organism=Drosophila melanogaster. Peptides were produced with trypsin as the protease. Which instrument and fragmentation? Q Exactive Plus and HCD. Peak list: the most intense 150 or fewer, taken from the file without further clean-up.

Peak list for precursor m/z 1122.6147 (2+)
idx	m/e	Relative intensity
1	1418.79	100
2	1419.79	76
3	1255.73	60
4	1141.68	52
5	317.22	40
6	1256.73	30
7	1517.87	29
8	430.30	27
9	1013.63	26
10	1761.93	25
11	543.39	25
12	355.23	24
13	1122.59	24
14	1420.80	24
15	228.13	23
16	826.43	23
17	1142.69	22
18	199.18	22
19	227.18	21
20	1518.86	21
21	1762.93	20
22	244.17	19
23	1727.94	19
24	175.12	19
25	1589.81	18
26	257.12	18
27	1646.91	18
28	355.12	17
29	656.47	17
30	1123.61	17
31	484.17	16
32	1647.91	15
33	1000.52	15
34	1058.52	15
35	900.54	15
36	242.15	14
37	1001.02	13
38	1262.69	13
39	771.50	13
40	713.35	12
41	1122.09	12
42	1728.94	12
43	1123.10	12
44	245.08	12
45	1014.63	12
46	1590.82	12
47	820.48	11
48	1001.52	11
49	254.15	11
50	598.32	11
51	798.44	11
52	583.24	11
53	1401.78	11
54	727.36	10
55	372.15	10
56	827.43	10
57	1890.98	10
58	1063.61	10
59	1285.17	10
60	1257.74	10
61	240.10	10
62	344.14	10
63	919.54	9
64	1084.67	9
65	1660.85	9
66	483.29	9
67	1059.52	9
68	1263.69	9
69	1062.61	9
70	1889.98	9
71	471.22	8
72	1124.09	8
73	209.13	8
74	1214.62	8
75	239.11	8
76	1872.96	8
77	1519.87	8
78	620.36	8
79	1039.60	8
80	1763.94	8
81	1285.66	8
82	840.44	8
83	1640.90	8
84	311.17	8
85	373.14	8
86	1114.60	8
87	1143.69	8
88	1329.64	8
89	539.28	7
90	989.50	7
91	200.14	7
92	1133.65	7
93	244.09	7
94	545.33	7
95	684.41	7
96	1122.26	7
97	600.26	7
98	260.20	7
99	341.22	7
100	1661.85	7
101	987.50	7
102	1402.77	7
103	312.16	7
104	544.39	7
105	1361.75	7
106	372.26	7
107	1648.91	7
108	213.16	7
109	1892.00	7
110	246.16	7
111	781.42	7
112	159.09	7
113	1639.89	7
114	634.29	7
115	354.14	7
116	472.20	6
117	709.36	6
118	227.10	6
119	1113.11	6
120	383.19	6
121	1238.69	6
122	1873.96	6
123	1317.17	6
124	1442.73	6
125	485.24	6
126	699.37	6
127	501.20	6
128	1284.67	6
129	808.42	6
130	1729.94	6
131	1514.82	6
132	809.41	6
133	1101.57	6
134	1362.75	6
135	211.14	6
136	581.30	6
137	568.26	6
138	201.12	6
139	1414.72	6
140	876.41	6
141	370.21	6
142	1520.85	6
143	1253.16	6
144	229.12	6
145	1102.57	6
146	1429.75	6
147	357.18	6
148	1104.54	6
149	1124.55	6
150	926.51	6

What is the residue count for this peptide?
A total of 20 residues.

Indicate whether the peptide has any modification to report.
No modification to report.

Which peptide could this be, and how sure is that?
LLQQDEVYNGALEDILLGLK, high

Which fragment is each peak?
260.20	y2
317.22	y3
430.30	y4
543.39	y5
656.47	y6
771.50	y7
900.54	y8
1013.63	y9
1084.67	y10
1141.68	y11
1255.73	y12
1418.79	y13
1517.87	y14
1646.91	y15
1761.93	y16
1889.98	y17
227.18	b2
355.23	b3
483.29	b4
598.32	b5
727.36	b6
826.43	b7
989.50	b8
1238.69	y12-NH3
1872.96	y17-NH3
1000.52	y18-H2O++
581.30	b5-NH3
709.36	b6-H2O
808.42	b7-H2O
809.41	b7-NH3
199.18	a2
699.37	a6
201.12	internal EV-CO
229.12	internal EV
242.15	internal LQ
244.09	internal QD
245.08	internal DE
257.12	internal QQ
344.14	internal DEV
355.12	internal QDE-H2O
370.21	internal LQQ
372.15	internal QQD
373.14	internal QDE
472.20	internal QDEV
485.24	internal LQQD
501.20	internal QQDE
544.39	y5 isotope
827.43	b7 isotope
1001.02	y18-H2O++ isotope
1001.52	y18-H2O++ 2nd isotope
1014.63	y9 isotope
1142.69	y11 isotope
1143.69	y11 2nd isotope
1256.73	y12 isotope
1257.74	y12 2nd isotope
1419.79	y13 isotope
1420.80	y13 2nd isotope
1518.86	y14 isotope
1519.87	y14 2nd isotope
1647.91	y15 isotope
1648.91	y15 2nd isotope
1762.93	y16 isotope
1763.94	y16 2nd isotope
1873.96	y17-NH3 isotope
1890.98	y17 isotope
1892.00	y17 2nd isotope
Another precursor seems to contribute: KGQVLSVTVDEEQIIPYINTVLQNPDLALR/3 at m/z 1122.62, with y1 175.12, y6 684.41, y7 798.44, y8 926.51, y9 1039.60, b12 1285.66, b15 1639.89